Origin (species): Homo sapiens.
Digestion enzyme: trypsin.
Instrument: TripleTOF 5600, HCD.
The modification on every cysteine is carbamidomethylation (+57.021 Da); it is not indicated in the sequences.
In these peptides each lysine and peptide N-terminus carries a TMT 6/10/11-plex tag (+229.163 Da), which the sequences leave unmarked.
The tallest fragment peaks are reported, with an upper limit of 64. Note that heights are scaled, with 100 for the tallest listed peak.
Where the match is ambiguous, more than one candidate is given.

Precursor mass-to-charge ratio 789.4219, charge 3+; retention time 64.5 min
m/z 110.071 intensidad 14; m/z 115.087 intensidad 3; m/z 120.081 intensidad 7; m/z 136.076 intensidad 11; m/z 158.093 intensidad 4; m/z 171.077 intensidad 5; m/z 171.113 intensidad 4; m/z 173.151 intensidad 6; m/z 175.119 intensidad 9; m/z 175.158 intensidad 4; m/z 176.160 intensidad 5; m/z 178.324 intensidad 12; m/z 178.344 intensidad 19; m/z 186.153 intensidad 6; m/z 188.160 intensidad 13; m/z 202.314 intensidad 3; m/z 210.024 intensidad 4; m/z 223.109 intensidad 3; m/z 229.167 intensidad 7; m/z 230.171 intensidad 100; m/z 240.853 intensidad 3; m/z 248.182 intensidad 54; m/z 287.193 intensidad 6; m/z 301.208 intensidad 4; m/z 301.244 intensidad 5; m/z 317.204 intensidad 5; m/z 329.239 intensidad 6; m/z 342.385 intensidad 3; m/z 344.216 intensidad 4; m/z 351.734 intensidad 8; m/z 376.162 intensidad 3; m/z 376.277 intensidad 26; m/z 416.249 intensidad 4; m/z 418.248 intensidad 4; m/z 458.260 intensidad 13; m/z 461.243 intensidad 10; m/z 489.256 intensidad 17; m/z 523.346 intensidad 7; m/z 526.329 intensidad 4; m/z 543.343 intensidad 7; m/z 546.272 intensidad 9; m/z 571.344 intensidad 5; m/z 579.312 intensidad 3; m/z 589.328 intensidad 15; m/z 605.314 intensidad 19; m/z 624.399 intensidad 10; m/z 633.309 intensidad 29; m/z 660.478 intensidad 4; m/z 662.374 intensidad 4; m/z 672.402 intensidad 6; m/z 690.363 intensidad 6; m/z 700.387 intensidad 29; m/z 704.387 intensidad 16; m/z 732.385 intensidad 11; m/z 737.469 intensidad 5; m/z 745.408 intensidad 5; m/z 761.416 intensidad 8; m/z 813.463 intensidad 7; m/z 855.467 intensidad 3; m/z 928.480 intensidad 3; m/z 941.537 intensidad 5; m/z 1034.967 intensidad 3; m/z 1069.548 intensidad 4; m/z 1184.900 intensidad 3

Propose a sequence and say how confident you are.
NNIEIQPTSNCEITFK
Confidence: almost certain

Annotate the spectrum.
120.081 is imm(F), 230.171 is intact tag, 344.216 is b1, 376.277 is y1, 458.260 is b2, 523.346 is y2, 543.343 is a3, 571.344 is b3, 605.314 is y8-18^2+, 624.399 is y3, 700.387 is b4, 737.469 is y4, 813.463 is b5, 941.537 is b6

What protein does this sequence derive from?
Titin (TTN, Q8WZ42), residues 9213 to 9228.

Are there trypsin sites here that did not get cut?
None.